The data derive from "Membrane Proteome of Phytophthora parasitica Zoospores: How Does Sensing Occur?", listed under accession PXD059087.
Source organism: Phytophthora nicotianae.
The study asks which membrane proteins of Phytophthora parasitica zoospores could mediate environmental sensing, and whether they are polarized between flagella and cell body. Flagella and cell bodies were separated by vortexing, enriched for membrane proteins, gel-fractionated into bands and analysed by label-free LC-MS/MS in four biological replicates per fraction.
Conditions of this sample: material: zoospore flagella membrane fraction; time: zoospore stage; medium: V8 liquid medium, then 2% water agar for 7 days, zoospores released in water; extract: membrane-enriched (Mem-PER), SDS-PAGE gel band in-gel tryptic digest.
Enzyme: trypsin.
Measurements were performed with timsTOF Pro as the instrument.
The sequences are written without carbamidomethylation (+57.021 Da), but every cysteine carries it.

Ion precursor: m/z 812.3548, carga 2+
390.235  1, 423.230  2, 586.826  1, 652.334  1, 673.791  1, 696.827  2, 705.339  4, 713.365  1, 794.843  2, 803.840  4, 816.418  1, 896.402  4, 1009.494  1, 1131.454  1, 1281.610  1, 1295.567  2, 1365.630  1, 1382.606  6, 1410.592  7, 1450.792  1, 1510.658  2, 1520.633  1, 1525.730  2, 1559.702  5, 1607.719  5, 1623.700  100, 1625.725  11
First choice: NVDNDWM[Oxidation]DEVKDK
Conf.: strong
Formula: C67H102N18O27S | Precursor error: +4.2 ppm | Matched intensity: 67% | Protein match: Elicitin protein SOL2C-D-E (AM587_10014424, W2GDH4) | Precursor neutral mass: 1622.695 Da | Stretches of unproven order: N1-V2, N4-V10, K11-K13
Peak identities: 390.235 [y3], 1295.567 [y10], 1410.592 [y11], 803.840 [p-NH3^2+], 1623.700 [p]